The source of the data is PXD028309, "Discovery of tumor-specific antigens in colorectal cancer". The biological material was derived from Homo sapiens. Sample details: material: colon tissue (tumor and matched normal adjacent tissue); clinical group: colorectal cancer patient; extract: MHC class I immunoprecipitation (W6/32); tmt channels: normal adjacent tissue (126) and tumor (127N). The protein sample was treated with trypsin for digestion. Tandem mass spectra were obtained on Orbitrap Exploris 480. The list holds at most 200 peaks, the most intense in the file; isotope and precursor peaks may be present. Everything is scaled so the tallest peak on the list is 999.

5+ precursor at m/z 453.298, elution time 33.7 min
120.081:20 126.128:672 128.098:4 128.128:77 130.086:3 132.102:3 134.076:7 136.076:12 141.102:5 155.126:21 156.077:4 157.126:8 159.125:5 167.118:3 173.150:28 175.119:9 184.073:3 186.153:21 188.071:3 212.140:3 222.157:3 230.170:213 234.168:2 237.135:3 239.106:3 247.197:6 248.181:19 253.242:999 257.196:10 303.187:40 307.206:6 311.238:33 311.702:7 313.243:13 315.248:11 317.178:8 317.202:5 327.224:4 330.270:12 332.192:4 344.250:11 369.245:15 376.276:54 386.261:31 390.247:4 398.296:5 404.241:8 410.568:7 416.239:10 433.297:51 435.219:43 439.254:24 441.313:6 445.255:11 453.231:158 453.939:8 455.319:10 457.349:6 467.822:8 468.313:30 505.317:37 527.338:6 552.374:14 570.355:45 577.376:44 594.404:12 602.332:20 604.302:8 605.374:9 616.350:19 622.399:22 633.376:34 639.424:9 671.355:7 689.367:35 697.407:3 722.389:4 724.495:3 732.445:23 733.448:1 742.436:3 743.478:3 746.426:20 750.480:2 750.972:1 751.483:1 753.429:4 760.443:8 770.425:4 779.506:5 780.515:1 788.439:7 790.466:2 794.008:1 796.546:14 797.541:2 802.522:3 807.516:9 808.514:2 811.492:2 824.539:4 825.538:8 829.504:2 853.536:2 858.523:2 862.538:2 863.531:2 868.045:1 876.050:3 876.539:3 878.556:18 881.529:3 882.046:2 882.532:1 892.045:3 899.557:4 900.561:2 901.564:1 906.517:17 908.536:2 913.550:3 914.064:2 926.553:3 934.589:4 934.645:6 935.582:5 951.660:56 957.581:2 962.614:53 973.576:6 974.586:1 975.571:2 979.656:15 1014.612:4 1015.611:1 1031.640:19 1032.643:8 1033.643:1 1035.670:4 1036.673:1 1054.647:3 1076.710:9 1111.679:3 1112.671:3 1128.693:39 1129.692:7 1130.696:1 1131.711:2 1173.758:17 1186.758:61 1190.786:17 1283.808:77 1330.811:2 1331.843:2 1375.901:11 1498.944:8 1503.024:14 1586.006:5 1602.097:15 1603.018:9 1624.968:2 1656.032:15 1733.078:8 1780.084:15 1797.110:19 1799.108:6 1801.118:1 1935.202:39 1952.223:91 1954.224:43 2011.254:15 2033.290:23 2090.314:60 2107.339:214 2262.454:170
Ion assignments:
ion	m/z
reporter ion	126.13
cleaved tag	230.17
precursor+	2262.45
reporter ion	128.13
y7+	1283.81
y6+	1186.76
a4+	951.66
y1+	376.28
b3-NH3++	303.19
y2+	505.32
y3+	633.38
b2-NH3+	468.31
y4+	732.45
b3+	622.40
y3-NH3+	616.35
b6+	1173.76
b4+	979.66
a3+	594.40
b3-NH3+	605.37
b5+	1076.71
b3++	311.70
a2+	457.35
b10-NH3++	935.58
b4+++	327.22
b2-H2O++	234.17
y4+ M+1	733.45
Proposed sequence: [TMT6plex]-RVHK[TMT6plex]PPK[TMT6plex]VQEK[TMT6plex] (99%)
Mods: a TMT 6/10/11-plex tag on the N-terminus, a TMT 6/10/11-plex tag on K4, a TMT 6/10/11-plex tag on K7 and a TMT 6/10/11-plex tag on K11
Cleavages seen: 8 of 10
Measured neutral mass: 2261.454 Da